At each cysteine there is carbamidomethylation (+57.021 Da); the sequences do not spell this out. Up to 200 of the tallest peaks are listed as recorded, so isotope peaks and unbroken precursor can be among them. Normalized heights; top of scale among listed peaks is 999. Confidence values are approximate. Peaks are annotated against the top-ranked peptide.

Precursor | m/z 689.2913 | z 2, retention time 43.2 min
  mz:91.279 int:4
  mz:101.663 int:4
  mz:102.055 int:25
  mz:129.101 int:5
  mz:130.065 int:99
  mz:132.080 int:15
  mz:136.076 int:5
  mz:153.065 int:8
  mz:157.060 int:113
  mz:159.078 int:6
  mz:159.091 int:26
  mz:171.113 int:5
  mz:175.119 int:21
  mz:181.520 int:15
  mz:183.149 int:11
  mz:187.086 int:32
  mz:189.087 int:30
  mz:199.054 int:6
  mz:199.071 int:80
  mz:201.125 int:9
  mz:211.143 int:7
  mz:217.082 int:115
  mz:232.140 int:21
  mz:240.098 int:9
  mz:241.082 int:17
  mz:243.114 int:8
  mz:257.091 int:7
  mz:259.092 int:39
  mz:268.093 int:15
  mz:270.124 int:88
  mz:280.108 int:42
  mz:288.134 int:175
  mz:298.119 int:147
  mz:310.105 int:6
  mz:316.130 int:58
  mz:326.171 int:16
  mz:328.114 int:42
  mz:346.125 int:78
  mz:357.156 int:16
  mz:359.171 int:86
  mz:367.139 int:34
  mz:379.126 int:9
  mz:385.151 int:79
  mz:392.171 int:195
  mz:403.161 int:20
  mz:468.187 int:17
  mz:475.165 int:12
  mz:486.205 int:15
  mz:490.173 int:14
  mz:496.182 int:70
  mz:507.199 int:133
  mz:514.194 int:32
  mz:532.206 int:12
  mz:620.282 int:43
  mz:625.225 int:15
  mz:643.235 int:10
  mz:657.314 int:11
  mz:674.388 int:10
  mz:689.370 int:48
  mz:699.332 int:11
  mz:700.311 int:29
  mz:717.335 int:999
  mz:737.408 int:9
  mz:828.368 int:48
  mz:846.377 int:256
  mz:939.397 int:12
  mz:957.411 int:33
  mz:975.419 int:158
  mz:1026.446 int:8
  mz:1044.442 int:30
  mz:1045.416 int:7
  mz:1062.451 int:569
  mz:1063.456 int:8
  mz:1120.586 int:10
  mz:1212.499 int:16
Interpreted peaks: 175.119 is y1 | 232.140 is y2 | 392.171 is y3 | 507.199 is y4 | 620.282 is y5 | 717.335 is y6 | 359.171 is y6++ | 846.377 is y7 | 975.419 is y8 | 1062.451 is y9 | 316.130 is b2 | 403.161 is b3 | 532.206 is b4 | 490.173 is y4-NH3 | 700.311 is y6-NH3 | 828.368 is y7-H2O | 957.411 is y8-H2O | 1044.442 is y9-H2O | 1045.416 is y9-NH3 | 298.119 is b2-H2O | 385.151 is b3-H2O | 514.194 is b4-H2O | 643.235 is b5-H2O | 102.055 is a1 | 288.134 is a2 | 183.149 is int(PI-CO) | 189.087 is int(SE-CO) | 199.071 is int(SE-H2O) | 211.143 is int(PI) | 217.082 is int(SE) | 241.082 is int(EE-H2O) | 259.092 is int(EE) | 326.171 is int(PID) | 328.114 is int(SEE-H2O) | 346.125 is int(SEE) | 486.205 is int(PIDC) | 159.091 is Imm-W | 1063.456 is y9 13C
Candidates, best first:
1) EWSEEPIDCGR [99%]
Mods: only the fixed ones
Precursor mass error: +1.0 ppm
Explained intensity: 82%
Cleavages seen: 9 of 10
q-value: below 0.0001
Protein: Transmembrane protein (TGME49_258870, S8F787)
Residues: 502-512
Species: Toxoplasma gondii

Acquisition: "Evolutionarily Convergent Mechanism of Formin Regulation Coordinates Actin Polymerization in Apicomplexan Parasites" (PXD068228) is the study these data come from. The specimen is from Toxoplasma gondii ME49. Digestion protease: trypsin. Instrument | Orbitrap Eclipse.